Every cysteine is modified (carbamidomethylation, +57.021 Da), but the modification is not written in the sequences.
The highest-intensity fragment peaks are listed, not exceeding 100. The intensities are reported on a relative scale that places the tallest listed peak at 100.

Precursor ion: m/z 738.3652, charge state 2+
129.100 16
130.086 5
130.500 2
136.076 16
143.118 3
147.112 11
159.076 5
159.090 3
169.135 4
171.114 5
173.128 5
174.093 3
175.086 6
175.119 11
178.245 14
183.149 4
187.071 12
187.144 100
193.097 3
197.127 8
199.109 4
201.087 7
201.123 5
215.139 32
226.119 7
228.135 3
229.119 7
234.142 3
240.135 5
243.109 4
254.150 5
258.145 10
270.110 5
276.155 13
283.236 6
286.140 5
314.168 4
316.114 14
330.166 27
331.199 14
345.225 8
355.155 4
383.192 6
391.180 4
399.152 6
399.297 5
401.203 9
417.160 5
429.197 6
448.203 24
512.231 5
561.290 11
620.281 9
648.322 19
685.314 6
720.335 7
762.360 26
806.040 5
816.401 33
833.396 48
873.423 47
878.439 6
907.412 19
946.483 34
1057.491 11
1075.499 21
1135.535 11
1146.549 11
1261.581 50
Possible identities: {"TLDAEIANSLGDEK": "99%"}
Mods: none
Explained intensity: 61%
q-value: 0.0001
From protein: Uncharacterized protein (g.12057, A0A1B6EWQ3)
Observed mass: 1474.716 Da
Order not shown by the fragments: T1-L2
Fragment annotation:
130.086,y1-NH3
143.118,internal LG-CO
147.112,y1
159.076,internal DA-CO
171.114,internal LG
173.128,internal SL-CO
187.071,internal DA
187.144,a2
197.127,b2-H2O
201.087,internal AE
201.123,internal SL
215.139,b2
229.119,internal LD
258.145,y2-H2O
276.155,y2
286.140,internal LGD
314.168,internal AEI
316.114,internal DAE
330.166,b3
383.192,b4-H2O
391.180,y3
401.203,b4
429.197,internal LDAE
448.203,y4
512.231,b5-H2O
561.290,y5
648.322,y6
762.360,y7
833.396,y8
946.483,y9
1146.549,y11
1261.581,y12

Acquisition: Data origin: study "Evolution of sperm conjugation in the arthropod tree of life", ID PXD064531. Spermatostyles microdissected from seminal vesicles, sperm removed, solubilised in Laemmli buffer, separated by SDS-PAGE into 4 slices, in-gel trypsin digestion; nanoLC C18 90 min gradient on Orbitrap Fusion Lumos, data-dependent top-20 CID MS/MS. Conditions of this sample: organism: Cuerna striata; material: spermatostyles (pooled from several males); extract: SDS-PAGE gel slice, in-gel tryptic digest; fraction: gel slice 3. Digestion: trypsin. Spectra were acquired on Orbitrap Fusion Lumos.